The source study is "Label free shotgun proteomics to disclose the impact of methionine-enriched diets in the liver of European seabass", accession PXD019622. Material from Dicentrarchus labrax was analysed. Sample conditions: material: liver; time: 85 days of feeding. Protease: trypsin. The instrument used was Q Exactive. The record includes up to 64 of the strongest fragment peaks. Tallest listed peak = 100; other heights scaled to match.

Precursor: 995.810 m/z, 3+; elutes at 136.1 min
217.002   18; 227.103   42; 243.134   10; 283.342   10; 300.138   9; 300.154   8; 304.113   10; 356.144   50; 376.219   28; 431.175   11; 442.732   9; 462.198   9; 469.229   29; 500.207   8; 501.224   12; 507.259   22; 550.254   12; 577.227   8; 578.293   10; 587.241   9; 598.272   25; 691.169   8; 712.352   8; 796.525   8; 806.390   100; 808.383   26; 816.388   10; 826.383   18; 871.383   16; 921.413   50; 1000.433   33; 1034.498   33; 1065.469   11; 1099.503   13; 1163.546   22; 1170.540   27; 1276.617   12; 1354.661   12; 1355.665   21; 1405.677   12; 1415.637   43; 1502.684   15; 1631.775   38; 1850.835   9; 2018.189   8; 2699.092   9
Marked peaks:
m/z 376.219: y3
m/z 507.259: y4
m/z 578.293: y5
m/z 806.390: y7
m/z 921.413: y8
m/z 1034.498: y9
m/z 1163.546: y10
m/z 1276.617: y11
m/z 1405.677: y12
m/z 1631.775: y14
m/z 816.388: y14²⁺
m/z 500.207: b6
m/z 587.241: b7
m/z 871.383: b10
m/z 1000.433: b11
m/z 1099.503: b12
m/z 1170.540: b13
m/z 1354.661: b15
m/z 227.103: int(PE)
m/z 243.134: int(EL)
m/z 300.138: int(PMA)
m/z 300.154: int(EVA)
m/z 356.144: int(PEE)
m/z 431.175: int(PMAM)
m/z 469.229: int(PEEL)
m/z 598.272: int(PEELE)
Possible sequences:
1. AGGGQESQGVEVALAPEELELDPMAMTQK, 99%
Modifications: none; Formula: C125H205N33O47S2; Calculated monoisotopic mass: 2984.4107 Da; Matched intensity: 70%; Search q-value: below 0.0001